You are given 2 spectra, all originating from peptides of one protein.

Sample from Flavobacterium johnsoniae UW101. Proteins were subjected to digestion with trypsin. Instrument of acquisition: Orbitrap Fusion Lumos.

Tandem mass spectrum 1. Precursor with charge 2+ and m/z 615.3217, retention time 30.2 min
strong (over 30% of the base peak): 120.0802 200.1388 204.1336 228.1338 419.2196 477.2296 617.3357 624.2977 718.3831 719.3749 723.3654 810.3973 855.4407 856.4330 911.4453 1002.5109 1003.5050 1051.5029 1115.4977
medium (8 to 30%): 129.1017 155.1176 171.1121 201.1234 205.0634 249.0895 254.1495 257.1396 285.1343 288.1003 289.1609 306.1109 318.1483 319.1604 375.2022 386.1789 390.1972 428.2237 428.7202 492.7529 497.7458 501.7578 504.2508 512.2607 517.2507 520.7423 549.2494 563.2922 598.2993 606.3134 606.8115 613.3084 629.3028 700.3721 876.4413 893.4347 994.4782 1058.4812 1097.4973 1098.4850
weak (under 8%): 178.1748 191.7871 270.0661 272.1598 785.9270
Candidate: NLFHTITNGGR
Certainty: 0.99
Peak annotations: 289.1609 y3, 504.2508 y5, 617.3357 y6, 718.3831 y7, 855.4407 y8, 428.2237 y8++, 1002.5109 y9, 501.7578 y9++, 228.1338 b2, 375.2022 b3, 512.2607 b4, 613.3084 b5, 386.1789 y4-NH3, 700.3721 y7-H2O, 419.2196 y8-H2O++, 492.7529 y9-H2O++, 200.1388 a2, 606.3134 p-H2O++, 606.8115 p-NH3++, 120.0802 imm F

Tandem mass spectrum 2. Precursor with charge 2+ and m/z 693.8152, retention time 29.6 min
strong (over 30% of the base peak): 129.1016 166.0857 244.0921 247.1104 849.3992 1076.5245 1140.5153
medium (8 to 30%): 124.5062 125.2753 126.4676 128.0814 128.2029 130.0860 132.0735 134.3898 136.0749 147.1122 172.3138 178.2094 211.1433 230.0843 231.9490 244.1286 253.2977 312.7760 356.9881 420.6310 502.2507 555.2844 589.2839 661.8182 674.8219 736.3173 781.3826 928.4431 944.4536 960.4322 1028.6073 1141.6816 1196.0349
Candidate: VM(ox)YQLM(ox)SPEEK
Certainty: 0.99
Peak annotations: 147.1122 y1, 502.2507 y4, 589.2839 y5, 736.3173 y6, 849.3992 y7, 1140.5153 y9, 247.1104 b2, 129.1016 y1-H2O, 130.0860 y1-NH3, 960.4322 y8-NH3, 1076.5245 y9-CH4SO, 661.8182 p-CH4SO++, 136.0749 imm Y

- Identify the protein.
  Cytochrome c, class I (Fjoh_2538, A5FGW1).

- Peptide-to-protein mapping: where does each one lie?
  VMYQLMSPEEK (64-74), NLFHTITNGGR (236-246).

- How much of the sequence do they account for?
  22 of 313 amino acid residues (7%).